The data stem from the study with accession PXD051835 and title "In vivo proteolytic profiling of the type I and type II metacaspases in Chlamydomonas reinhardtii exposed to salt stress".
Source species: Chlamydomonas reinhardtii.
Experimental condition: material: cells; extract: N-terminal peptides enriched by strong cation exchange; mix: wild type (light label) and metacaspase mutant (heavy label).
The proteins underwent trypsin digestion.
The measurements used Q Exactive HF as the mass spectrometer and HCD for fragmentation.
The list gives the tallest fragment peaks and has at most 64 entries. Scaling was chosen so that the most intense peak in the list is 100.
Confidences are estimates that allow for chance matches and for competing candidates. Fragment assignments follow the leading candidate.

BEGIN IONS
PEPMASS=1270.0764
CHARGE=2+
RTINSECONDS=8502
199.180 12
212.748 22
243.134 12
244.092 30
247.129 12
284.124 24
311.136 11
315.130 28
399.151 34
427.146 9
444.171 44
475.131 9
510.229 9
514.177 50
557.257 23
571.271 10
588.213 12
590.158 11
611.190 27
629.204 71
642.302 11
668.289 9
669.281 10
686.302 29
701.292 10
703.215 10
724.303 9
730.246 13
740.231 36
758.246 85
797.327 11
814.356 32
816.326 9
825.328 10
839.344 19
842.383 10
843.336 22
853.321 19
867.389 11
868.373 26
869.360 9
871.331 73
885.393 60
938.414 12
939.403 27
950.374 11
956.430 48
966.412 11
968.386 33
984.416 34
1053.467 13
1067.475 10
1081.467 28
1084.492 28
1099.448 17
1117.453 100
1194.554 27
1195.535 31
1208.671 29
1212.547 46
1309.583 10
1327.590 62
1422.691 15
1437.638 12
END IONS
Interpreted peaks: 247.129 = y2 +LD, 1117.453 = y10, 1327.590 = y12 +PL, 244.092 = b2 +NE, 315.130 = b3 +A, 444.171 = b4 +E, 557.257 = b5 +L, 686.302 = b6 +E, 814.356 = b7 +Q, 885.393 = b8 +A, 956.430 = b9 +A, 1084.492 = b10 +Q, 1212.547 = b11 +Q, 1422.691 = b13 +PL, 701.292 = y6-H2O, 816.326 = y7-H2O, 1099.448 = y10-H2O, 1437.638 = y13-H2O, 427.146 = b4-NH3, 668.289 = b6-H2O, 797.327 = b7-NH3, 867.389 = b8-H2O, 868.373 = b8-NH3, 938.414 = b9-H2O, 939.403 = b9-NH3, 243.134 = int(EL), 284.124 = int(PAD), 399.151 = int(PADD), 475.131 = int(DDDE), 514.177 = int(PADDD), 629.204 = int(PADDDD)
Potential peptides:
1) NEAELEQAAQQPLPADDDDELLD (confidence 0.99)
Mods: none
Protein match: GTP-binding nuclear protein (CHLRE_03g191050v5, A8IRX5)
Residues: 201-223
Taxon: Chlamydomonas reinhardtii